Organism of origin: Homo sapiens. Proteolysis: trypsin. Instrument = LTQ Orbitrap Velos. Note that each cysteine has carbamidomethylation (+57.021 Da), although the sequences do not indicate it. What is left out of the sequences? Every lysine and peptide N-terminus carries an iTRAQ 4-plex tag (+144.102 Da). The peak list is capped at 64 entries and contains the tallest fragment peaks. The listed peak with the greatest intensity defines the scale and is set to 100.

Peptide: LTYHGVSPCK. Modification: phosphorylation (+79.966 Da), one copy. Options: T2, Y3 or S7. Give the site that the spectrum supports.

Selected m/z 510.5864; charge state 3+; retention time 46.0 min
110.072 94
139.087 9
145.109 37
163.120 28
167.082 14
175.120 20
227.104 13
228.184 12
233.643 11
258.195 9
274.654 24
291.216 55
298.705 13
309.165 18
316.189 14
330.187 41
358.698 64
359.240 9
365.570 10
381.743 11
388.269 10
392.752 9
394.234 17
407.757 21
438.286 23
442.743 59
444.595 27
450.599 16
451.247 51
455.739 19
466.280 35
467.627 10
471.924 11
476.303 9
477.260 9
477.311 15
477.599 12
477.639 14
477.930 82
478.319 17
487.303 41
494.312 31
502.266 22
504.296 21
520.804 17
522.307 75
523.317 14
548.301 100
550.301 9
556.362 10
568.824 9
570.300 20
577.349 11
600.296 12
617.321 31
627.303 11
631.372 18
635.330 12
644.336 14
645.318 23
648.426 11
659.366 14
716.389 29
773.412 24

Ion(s) b4++ at 330.187, b3+ at 522.307 and b4+ at 659.366: match for S7, no match for Y3. Looking at b4++ at 330.187, b3+ at 522.307 and b4+ at 659.366, the match is with S7, not with T2. The peptide is LTYHGVS(ph)PCK, with the modification on S7.

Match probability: 99%
Marked peaks:
548.301  y3+
110.072  Imm-H
477.930  precursor-H3PO4+++
522.307  b3+
358.698  b5++
442.743  b7-H3PO4++
291.216  y1+
451.247  y2+
330.187  b4++
145.109  tag ion
494.312  a3+
617.321  y4-H3PO4+
716.389  b5+
773.412  y6-H3PO4+
274.654  y3++
504.296  b3-H2O+
455.739  y7-H3PO4++
631.372  a4+
309.165  y4-H3PO4++
523.317  b3+ isotope
659.366  b4+
258.195  b1+
359.240  b2+